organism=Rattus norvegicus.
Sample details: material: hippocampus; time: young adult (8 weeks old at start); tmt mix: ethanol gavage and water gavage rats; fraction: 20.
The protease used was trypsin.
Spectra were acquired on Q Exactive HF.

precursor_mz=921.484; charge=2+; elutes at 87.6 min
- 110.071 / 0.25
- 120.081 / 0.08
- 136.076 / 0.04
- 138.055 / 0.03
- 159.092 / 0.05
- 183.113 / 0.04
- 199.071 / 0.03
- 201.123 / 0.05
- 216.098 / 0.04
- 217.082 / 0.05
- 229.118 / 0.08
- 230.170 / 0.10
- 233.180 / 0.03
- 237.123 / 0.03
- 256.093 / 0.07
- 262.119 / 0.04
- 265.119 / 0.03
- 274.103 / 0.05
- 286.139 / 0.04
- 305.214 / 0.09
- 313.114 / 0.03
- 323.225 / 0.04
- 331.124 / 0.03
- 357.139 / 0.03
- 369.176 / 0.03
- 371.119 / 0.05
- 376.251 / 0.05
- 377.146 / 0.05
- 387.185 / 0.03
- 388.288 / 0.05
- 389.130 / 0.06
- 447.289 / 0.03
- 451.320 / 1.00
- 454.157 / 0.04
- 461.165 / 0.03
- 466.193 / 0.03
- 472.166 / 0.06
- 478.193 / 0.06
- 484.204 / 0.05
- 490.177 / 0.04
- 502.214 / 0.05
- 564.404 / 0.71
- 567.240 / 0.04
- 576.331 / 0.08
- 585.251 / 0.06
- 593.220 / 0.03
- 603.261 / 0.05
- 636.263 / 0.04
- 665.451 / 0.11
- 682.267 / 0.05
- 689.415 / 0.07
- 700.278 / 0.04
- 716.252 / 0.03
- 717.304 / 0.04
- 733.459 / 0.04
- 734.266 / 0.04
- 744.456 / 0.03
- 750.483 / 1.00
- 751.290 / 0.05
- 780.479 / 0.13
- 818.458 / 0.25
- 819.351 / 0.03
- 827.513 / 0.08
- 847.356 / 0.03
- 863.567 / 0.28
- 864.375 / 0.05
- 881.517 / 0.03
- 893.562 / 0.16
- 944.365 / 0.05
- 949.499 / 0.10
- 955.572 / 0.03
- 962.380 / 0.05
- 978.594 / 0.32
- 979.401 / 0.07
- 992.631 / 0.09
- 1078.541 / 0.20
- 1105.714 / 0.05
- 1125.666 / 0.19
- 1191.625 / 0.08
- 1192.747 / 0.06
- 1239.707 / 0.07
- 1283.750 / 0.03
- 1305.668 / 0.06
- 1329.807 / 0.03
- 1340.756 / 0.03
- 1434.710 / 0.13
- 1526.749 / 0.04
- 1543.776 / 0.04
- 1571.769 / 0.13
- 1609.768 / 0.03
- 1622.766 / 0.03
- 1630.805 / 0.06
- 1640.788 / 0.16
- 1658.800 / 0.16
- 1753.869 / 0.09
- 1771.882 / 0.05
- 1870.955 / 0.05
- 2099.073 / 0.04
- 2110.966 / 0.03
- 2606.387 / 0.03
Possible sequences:
1. LDGTDTNFDIWIK[+304.2071], probability 0.99
PTMs: a TMTpro tag on K13
Theoretical neutral mass: 1840.9532 Da
Bonds covered: 11 of 12
Protein match: Protein SGT1 homolog (Sugt1, B0BN85)
Location: 108-120
Neutral mass: 1840.953 Da
Order not shown by the fragments: L1-D2
Labelled peaks: immonium F at 120.081 | immonium W at 159.092 | int. TD-18 at 199.071 | a2 at 201.123 | int. TN at 216.098 | int. TD at 217.082 | b2 at 229.118 | int. DGT-18 at 256.093 | int. NF at 262.119 | int. DGT at 274.103 | b3 at 286.139 | whole tag at 305.214 | int. DTN-18 at 313.114 | int. DTN at 331.124 | b4-18 at 369.176 | int. NFD at 377.146 | b4 at 387.185 | int. DGTD at 389.130 | y1 at 451.320 | int. DTNF at 478.193 | b5-18 at 484.204 | b5 at 502.214 | y2 at 564.404 | b6-18 at 585.251 | b6 at 603.261 | b7-17 at 700.278 | b7 at 717.304 | y3-17 at 733.459 | y3 at 750.483 | y4 at 863.567 | b8 at 864.375 | b9-17 at 962.380 | y5 at 978.594 | b9 at 979.401 | y6 at 1125.666 | y7 at 1239.707 | y8 at 1340.756